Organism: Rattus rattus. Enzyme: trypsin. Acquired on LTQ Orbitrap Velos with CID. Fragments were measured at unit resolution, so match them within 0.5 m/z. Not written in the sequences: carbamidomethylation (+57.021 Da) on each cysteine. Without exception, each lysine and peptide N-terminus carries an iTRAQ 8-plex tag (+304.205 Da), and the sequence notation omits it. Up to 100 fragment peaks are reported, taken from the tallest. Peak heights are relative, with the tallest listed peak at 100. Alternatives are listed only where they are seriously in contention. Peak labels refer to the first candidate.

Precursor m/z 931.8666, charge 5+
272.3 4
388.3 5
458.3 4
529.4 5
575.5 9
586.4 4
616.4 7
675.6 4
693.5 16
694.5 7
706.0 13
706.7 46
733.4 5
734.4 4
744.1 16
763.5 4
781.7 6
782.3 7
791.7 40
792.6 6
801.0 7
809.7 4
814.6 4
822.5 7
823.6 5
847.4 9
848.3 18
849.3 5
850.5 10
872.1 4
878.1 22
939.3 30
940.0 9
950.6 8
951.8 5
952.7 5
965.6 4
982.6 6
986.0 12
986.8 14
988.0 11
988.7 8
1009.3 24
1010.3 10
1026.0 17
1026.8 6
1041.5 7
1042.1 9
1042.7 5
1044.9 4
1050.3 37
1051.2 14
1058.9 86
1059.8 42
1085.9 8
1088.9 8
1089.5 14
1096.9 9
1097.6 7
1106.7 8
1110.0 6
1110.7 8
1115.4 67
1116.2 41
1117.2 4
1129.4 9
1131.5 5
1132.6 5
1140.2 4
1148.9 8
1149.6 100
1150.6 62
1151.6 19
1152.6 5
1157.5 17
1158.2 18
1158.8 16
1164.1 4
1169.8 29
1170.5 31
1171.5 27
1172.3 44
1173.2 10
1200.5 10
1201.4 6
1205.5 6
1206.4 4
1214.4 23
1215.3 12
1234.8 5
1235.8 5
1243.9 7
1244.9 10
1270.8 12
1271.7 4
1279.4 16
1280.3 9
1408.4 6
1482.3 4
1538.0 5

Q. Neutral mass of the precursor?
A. Result 4654.297 Da; calc: (m/z − 1.00728) × 5.

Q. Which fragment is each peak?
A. y(2) +PR (272.3); y(4) +GE (458.3); y(5) +A (529.4); y(6) +S (616.4); y(7) +F (763.5); y(8) +S (850.5); y(11) +PSD (1149.6); y(11)^2 (575.5); y(12)^2 +K (791.7); y(15)^2 +EFL (986.0); y(16)^2 +Q (1050.3); y(18)^2 +SA (1129.4); y(19)^2 +G (1157.5); y(20)^2 +L (1214.4); y(21)^2 +I (1270.8); b(4) (675.6); b(6) +CF (982.6); b(11)^2 (814.6); b(12)^2 +D (872.1); b(14)^2 +CN (1009.3); b(15)^2 +V (1058.9); b(16)^2 +I (1115.4); b(18)^2 +LG (1200.5); b(19)^2 +S (1243.9); b(20)^2 +A (1279.4); b(24)^2 (1538.0); b(25)^3 +K (1169.8); y(11)-18 (1131.5); y(11)-17 (1132.6); y(11) 13C (1150.6)

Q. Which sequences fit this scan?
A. TLVGCFLCTDRDCNVILGSAQEFLKPSDSFSAGEPR
How sure: 0.99
Other contenders: none found

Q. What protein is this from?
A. N(alpha)-acetyltransferase 38, NatC auxiliary subunit (Naa38, A0ABK0LJ99, Rattus norvegicus), residues 63 to 98; the same sequence is also encoded elsewhere (other genes: 2).

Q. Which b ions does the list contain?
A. b4, b6, b11, b12, b14, b15, b16, b18, b19, b20, b24 and b25.